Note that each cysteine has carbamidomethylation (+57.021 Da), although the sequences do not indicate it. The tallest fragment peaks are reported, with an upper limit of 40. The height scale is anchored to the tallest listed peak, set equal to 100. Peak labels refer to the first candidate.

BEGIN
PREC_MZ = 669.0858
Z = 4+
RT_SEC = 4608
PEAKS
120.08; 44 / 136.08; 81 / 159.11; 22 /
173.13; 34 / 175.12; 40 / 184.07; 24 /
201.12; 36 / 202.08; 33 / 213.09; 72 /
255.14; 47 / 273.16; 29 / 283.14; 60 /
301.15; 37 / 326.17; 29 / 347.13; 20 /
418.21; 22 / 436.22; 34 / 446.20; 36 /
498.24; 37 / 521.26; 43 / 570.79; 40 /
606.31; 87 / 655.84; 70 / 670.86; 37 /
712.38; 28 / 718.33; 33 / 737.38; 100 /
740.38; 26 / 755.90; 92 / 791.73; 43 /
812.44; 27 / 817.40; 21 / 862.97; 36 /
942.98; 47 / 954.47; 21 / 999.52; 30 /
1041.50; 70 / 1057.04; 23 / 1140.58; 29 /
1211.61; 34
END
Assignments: y_20+++ (737.38); y_14++ (755.90); y_11++ (606.31); Y immonium (136.08); internal-PD (213.09); y_9 (1041.50); y_12++ (655.84); b_4-H2O (283.14); y_17++ (942.98); y_21+++ (791.73); y_9++ (521.26); y_1 (175.12); y_10++ (570.79); b_4 (301.15); y_4 (498.24); internal-IS (201.12); b_5-H2O (446.20); y_16++ (862.97); y_11 (1211.61); internal-IS-CO (173.13); b_3 (202.08); y_18++ (999.52); y_10 (1140.58); internal-PDI (326.17); a_4 (273.16); y_13++ (712.38); y_15++ (812.44); y_6 (740.38); b_3-H2O (184.07); y_19++ (1057.04); y_8 (954.47)
Proposed peptide: GGSVYPDICTISLVAVSDVNKHADR, probability 0.99
Modified residues: only the fixed ones
Precursor error: -3.3 ppm
Share of listed intensity explained: 83%
Bonds covered: 18 of 24
Species: Homo sapiens
Measured neutral mass: 2672.314 Da
Residues whose order the peaks leave open: G1-S3, D18-V19, N20-K21, H22-D24

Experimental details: The sample under study is from Homo sapiens. The sample: extract: whole proteome; method: triplex SILAC (light/medium/heavy), basic reversed-phase fractionation, Q Exactive; silac mix: light lenalidomide 1 uM, medium lenalidomide 10 uM, heavy DMSO; fraction: 16. The protein sample was treated with trypsin for digestion. The peptide ions were fragmented by HCD.